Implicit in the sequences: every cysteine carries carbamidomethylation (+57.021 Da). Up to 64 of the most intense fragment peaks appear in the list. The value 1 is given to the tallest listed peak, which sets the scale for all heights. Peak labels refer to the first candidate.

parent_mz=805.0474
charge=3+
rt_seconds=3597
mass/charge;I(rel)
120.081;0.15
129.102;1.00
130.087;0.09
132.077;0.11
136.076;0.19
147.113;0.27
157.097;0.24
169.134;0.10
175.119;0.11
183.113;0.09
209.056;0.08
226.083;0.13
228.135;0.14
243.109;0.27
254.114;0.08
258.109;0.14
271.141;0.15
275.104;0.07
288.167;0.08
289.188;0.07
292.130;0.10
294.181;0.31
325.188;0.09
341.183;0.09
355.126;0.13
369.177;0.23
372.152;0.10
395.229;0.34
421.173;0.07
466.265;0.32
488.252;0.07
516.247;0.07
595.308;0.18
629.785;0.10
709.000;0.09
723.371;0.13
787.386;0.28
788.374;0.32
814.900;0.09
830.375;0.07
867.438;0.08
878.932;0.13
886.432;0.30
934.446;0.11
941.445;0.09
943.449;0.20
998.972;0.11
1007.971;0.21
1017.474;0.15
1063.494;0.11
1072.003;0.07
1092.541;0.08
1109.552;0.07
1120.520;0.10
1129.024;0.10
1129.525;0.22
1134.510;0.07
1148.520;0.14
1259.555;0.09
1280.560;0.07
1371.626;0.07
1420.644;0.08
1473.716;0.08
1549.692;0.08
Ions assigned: 147.113 = y1, 294.181 = y2, 395.229 = y3, 466.265 = y4, 595.308 = y5, 723.371 = y6, 886.432 = y7, 1017.474 = y8, 1148.520 = y9, 814.900 = y13^2+, 878.932 = y14^2+, 943.449 = y15^2+, 1007.971 = y16^2+, 1072.003 = y17^2+, 1129.024 = y18^2+, 157.097 = b1, 271.141 = b2, 941.445 = b7, 130.087 = y1-NH3, 1259.555 = y10-NH3, 629.785 = y10-H2O^2+, 934.446 = y15-H2O^2+, 998.972 = y16-H2O^2+, 1063.494 = y17-NH3^2+, 254.114 = b2-NH3, 129.102 = a1, 228.135 = int. VQ, 243.109 = int. NQ, 258.109 = int. QE, 292.130 = int. YQ, 325.188 = int. PVQ, 372.152 = int. NQE, 421.173 = int. YQE, 120.081 = imm F, 136.076 = imm Y, 1129.525 = y18^2+ isotope
Rank 1: [+43.0058]-INQEEQRPVQMMYQEATFK
Conf.: almost certain, 99%
PTMs: carbamylation on the N-terminus | Monoisotopic mass: 2412.1202 Da | Precursor mass error: +0.1 ppm | Intensity explained: 69% | Taxon: Homo sapiens | Precursor neutral mass: 2412.120 Da | Order taken from the database: P8-Q10

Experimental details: This sample is of Homo sapiens origin. Experimental condition: clinical group: histologically normal; time: adult; material: CD4+ T cells; extract: basic reversed-phase peptide fractionation; method: basic reversed-phase fractionation, LTQ Orbitrap Elite; fraction: 04. Digested with trypsin. Fragment ions were generated by HCD.